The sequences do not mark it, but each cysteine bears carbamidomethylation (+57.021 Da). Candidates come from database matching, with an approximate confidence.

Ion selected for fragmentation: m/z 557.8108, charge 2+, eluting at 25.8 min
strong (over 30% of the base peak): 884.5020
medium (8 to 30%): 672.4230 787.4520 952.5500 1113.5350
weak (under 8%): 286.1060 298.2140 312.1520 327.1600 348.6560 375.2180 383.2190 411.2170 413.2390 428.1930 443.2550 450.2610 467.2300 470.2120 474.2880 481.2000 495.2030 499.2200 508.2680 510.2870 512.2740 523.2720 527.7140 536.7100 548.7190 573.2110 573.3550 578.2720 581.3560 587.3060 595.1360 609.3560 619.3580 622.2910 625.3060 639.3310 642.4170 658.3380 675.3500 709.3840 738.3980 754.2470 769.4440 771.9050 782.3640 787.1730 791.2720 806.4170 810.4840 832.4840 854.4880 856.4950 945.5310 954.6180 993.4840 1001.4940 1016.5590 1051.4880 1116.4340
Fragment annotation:
| m/z | ion |
|---|---|
| 375.2180 | y3+ +VEK |
| 474.2880 | y4+ +V |
| 573.3550 | y5+ +V |
| 672.4230 | y6+ +V |
| 787.4520 | y7+ +D |
| 884.5020 | y8+ +P |
| 769.4440 | y7-H2O+ |
| 312.1520 | PDV internal |
| 411.2170 | PDVV internal |
| 413.2390 | DVVV internal |
| 510.2870 | PDVVV internal |
| 609.3560 | PDVVVV internal |
Peptide: VMPDVVVVEK (confident, 99%)
Mods: none; Chemical formula: C50H87N11O15S; Monoisotopic mass: 1113.6104 Da; Precursor error: -3.0 ppm; Bonds covered: 6 of 9; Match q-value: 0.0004; Protein: Deoxyuridine 5'-triphosphate nucleotidohydrolase (PDIGIT_LOCUS5167, A0A9W4XHS9); Position in protein: 188-197; Termini: one end was not made by the enzyme; Order not fixed by the main ion series: V1-M2, V8-K10

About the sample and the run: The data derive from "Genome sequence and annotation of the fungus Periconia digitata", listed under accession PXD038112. Biological source: Periconia digitata. Experimental condition: strain: Y3 (CNCM I-4278); material: mycelium. The peptides result from digestion with trypsin. Data were collected on timsTOF Pro.